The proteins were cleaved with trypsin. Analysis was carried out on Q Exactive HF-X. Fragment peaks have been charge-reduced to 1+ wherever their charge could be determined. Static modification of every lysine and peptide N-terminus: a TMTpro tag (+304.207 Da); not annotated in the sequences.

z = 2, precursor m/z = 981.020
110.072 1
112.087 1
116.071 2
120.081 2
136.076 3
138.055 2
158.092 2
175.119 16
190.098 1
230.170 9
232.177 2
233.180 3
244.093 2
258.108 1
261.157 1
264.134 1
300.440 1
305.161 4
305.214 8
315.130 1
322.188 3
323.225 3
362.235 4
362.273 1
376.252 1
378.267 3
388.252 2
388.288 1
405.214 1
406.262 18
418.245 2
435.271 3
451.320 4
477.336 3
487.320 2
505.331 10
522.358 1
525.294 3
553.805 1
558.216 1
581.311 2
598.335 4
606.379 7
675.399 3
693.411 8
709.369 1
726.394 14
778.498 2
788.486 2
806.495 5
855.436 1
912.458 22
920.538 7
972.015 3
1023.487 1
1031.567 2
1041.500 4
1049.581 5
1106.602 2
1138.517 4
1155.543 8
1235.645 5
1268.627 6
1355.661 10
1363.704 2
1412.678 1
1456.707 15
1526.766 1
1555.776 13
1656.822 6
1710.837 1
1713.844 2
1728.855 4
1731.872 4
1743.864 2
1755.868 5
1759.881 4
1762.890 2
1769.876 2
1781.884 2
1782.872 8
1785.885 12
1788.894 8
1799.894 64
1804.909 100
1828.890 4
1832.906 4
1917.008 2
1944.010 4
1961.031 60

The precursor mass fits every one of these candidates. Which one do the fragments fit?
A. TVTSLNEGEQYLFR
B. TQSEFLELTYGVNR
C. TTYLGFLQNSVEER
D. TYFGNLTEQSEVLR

A
Matched b and y ions per candidate: 24 for A, 4 for B, 3 for C and 3 for D.

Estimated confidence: very high, 99%
Fragment assignments: 112.087 -> immonium R-NH3 | 120.081 -> immonium F | 136.076 -> immonium Y | 158.092 -> y1-NH3 | 175.119 -> y1 | 305.161 -> y2-NH3 | 305.214 -> tag ion | 315.130 -> internal-GEQ | 322.188 -> y2 | 378.267 -> a1 | 405.214 -> internal-QYL | 406.262 -> b1 | 418.245 -> y3-NH3 | 435.271 -> y3 | 477.336 -> a2 | 487.320 -> b2-H2O | 505.331 -> b2 | 581.311 -> y4-NH3 | 598.335 -> y4 | 606.379 -> b3 | 675.399 -> b4-H2O | 693.411 -> b4 | 709.369 -> y5-NH3 | 726.394 -> y5 | 778.498 -> a5 | 788.486 -> b5-H2O | 806.495 -> b5 | 855.436 -> y6 | 912.458 -> y7 | 920.538 -> b6 | 972.015 -> precursor-H2O++ | 1023.487 -> y8-H2O | 1031.567 -> b7-H2O | 1041.500 -> y8 | 1049.581 -> b7 | 1106.602 -> b8 | 1138.517 -> y9-NH3 | 1155.543 -> y9 | 1235.645 -> b9 | 1268.627 -> y10 | 1355.661 -> y11 | 1363.704 -> b10 | 1456.707 -> y12 | 1526.766 -> b11 | 1555.776 -> y13 | 1961.031 -> precursor